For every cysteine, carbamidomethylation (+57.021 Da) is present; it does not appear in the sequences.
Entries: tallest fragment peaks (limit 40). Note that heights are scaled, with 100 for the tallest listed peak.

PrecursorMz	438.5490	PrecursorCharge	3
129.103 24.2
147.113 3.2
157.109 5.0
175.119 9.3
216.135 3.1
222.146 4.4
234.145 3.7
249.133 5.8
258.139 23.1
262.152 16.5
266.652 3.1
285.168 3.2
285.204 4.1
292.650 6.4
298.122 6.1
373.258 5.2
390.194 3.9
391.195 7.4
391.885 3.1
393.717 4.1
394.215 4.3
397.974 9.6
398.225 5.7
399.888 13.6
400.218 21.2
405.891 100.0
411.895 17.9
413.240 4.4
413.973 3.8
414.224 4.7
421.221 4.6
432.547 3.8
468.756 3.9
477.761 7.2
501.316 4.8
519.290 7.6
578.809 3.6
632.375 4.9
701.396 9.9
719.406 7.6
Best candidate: RRS[+79.9663]DSLKESR - fairly high / RRSDS[+79.9663]LKESR - very low
The doubt is over which residue is modified.
Mass error: +0.2 ppm; Matched intensity: 52%
Fragment annotation (first sequence): [(175.119, "y(1)"), (262.152, "y(2)"), (391.195, "y(3)"), (519.290, "y(4)"), (632.375, "y(5)"), (719.406, "y(6)"), (157.109, "b(2)^2"), (298.122, "b(4)^2"), (701.396, "y(6)-H2O"), (249.133, "b(4)-H3PO4^2"), (292.650, "b(5)-H3PO4^2"), (413.240, "b(7)-H3PO4^2"), (477.761, "b(8)-H3PO4^2"), (405.891, "p-H3PO4^3"), (432.547, "p-H2O^3")]

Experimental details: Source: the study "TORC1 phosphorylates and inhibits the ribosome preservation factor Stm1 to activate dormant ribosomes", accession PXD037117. Species in the dataset: Saccharomyces cerevisiae and Homo sapiens. Recorded for this sample: extract: phosphopeptides (Fe(III)-IMAC enrichment). The spectra were recorded on Orbitrap Fusion Lumos.